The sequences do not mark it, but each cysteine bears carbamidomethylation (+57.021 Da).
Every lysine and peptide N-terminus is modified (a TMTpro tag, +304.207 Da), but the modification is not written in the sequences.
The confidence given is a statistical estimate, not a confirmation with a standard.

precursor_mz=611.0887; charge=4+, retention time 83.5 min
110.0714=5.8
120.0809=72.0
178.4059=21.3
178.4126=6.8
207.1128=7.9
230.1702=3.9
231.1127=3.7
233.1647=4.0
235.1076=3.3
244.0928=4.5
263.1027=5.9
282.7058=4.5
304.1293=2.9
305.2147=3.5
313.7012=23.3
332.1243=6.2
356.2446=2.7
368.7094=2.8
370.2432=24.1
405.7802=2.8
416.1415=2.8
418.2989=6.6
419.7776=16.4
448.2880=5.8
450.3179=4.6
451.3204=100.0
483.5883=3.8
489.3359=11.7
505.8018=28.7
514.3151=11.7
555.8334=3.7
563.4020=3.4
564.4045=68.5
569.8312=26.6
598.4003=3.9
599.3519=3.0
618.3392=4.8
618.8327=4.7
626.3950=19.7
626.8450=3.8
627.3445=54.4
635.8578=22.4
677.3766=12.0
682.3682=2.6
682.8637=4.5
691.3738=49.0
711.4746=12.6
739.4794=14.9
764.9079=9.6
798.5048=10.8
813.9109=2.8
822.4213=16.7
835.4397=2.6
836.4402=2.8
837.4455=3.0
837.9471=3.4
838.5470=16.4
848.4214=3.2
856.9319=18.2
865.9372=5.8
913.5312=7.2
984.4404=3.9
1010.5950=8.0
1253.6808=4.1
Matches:
  LAHLVGDQDQFDSFLK | 99%
Theoretical neutral mass: 2440.3248 Da
Bond coverage: 15 of 15
Protein: Aminopeptidase B (RNPEP, Q9H4A4)
Taxon: Homo sapiens
Peak annotations: 451.32 = y1, 120.08 = immonium F, 564.40 = y2, 627.34 = b9++, 691.37 = b10++, 505.80 = b7++, 569.83 = b8++, 370.24 = b4++, 313.70 = b3++, 626.40 = b3, 856.93 = b13-H2O++, 822.42 = b12++, 838.55 = b5, 419.78 = b5++, 739.48 = b4, 711.47 = y3, 489.34 = b2, 798.50 = y4, 764.91 = b11++, 1010.60 = b7, 207.11 = int. SF-CO, 913.53 = y5, 418.30 = b1, 263.10 = int. FD, 110.07 = immonium H, 448.29 = b6++, 865.94 = b13++, 618.34 = b9-H2O++, 618.83 = b9-NH3++, 282.71 = y2++, 244.09 = int. DQ, 682.86 = b10-NH3++, 1253.68 = b9, 598.40 = a3, 305.21 = tag ion, 235.11 = int. SF, 416.14 = int. GDQD, 813.91 = b12-NH3++, 682.37 = b10-H2O++

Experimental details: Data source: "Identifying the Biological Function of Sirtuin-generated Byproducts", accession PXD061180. The sample under study is from Homo sapiens. Conditions of this sample: strain: HCT116; material: cell lysate; extract: soluble fraction after 48-58 °C heat gradient; multiplexed treatments: water control, O-acetyl-ADP-ribose, ADP-ribose, nicotinamide, NAD, AMP (1 mM each). The proteins had been digested by trypsin. Spectra were recorded on Orbitrap Fusion Lumos using HCD fragmentation.